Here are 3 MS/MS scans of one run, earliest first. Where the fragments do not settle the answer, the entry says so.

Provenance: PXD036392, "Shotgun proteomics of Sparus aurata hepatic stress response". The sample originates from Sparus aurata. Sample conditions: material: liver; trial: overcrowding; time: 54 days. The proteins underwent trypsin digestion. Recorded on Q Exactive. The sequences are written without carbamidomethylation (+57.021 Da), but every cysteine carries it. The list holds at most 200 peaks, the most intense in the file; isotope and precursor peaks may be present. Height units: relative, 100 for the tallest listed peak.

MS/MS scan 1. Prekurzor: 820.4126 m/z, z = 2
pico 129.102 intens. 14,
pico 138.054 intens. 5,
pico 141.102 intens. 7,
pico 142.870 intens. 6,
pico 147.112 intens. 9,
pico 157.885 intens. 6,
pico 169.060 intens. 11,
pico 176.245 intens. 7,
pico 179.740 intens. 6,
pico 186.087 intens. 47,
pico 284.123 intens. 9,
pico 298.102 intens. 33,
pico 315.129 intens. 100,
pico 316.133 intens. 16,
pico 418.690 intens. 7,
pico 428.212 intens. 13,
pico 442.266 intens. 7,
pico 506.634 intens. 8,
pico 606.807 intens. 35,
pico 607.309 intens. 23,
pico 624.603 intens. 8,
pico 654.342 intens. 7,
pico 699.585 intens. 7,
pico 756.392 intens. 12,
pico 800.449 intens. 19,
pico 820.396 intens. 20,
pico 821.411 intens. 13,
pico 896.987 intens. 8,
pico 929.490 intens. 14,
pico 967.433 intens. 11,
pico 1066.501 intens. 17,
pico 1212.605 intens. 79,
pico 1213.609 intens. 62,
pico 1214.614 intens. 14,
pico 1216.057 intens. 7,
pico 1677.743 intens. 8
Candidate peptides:
  ANEIPADEPAKEEVK, probability 90%
Error: +0.3 ppm; Bond coverage: 6 of 14; Order taken from the database: A1-N2, P5-D7, P9-V14
Ion assignments:
147.112: y1
800.449: y7
929.490: y8
1212.605: y11
606.807: y11^2+
186.087: b2
315.129: b3
428.212: b4
129.102: y1-H2O
654.342: y12-H2O^2+
169.060: b2-NH3
298.102: b3-NH3
284.123: internal PAD
316.133: b3 isotope
607.309: y11^2+ isotope
1213.609: y11 isotope
1214.614: y11 2nd isotope

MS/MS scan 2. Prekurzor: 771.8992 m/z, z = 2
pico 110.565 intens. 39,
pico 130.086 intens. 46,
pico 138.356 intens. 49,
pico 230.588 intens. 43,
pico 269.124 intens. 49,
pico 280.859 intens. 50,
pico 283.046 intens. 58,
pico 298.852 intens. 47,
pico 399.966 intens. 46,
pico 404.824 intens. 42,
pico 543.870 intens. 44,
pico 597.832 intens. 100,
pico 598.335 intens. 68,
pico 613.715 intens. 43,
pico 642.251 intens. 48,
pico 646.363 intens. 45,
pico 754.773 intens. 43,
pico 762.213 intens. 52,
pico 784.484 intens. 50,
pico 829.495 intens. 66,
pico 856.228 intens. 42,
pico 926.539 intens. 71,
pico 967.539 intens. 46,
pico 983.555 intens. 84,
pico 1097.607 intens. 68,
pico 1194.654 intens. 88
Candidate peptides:
  SSSSPGGGPPPIVTFR, probability 90%
Error: +0.0 ppm; Bond coverage: 5 of 15; Order taken from the database: P10-R16
Ion assignments:
829.495: y7
926.539: y8
983.555: y9
1097.607: y11
1194.654: y12
597.832: y12^2+
269.124: internal PGGG
598.335: y12^2+ isotope

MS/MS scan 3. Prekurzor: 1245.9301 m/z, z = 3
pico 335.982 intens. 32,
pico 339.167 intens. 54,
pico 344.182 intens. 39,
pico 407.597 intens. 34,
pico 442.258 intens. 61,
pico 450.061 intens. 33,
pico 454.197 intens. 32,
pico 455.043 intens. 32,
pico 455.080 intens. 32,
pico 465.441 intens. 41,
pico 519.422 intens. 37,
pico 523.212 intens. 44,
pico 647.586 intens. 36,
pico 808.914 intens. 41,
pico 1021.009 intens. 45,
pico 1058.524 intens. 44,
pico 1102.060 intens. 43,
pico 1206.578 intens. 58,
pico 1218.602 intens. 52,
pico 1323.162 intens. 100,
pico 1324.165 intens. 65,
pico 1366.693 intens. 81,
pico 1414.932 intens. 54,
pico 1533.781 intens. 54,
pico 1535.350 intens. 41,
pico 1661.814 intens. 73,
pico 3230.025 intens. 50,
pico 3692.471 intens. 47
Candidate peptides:
  EVQDSENTTSPLMTSGGQVIELNVTEQEDSELKK, probability 60%
Ion assignments:
1206.578: y10
1661.814: y14
1058.524: y19^2+
1102.060: y20^2+
1323.162: y24^2+
1366.693: y25^2+
1021.009: y18-H2O^2+
339.167: b3-H2O
454.197: b4-H2O